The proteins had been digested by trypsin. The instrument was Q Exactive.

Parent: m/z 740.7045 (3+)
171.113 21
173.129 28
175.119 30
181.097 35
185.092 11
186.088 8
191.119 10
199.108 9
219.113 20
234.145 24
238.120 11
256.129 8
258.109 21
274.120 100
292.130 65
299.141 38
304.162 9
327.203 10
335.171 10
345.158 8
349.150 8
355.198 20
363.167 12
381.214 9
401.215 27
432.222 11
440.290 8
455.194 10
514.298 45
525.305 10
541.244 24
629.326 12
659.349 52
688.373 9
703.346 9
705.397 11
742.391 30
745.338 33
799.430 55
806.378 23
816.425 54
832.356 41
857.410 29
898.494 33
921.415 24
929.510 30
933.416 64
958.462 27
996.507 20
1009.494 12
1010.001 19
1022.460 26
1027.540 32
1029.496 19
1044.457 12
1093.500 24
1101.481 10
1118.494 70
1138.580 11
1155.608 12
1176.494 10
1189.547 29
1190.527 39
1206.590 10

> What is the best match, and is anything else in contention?
IPSAVGYQPTLATDM[Oxidation]GGLQER
Confidence: firm
Competing matches: nothing close

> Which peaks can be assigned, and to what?
175.119: y(1) +R | 304.162: y(2) +E | 432.222: y(3) +Q | 659.349: y(6) +GGL | 806.378: y(7) +M[Oxidation] | 921.415: y(8) +D | 1022.460: y(9) +T | 1093.500: y(10) +A | 1206.590: y(11) +L | 525.305: b(6) | 688.373: b(7) +Y | 816.425: b(8) +Q | 742.391: y(7)-CH4SO | 857.410: y(8)-CH4SO | 958.462: y(9)-CH4SO | 1029.496: y(10)-CH4SO | 1189.547: y(11)-NH3 | 996.507: b(10)-H2O | 238.120: int(PSA-H2O) | 256.129: int(PSA) | 349.150: int(GYQ) | 355.198: int(PSAV)
Likely also present: GSFAGQTSGFC[Carbamidomethyl]FSK (2+, m/z 740.83): 234.145: y(2) | 292.130: b(3) | 363.167: b(4) | 381.214: y(3) | 541.244: y(4) | 745.338: y(6) | 933.416: y(8) | 1118.494: y(10)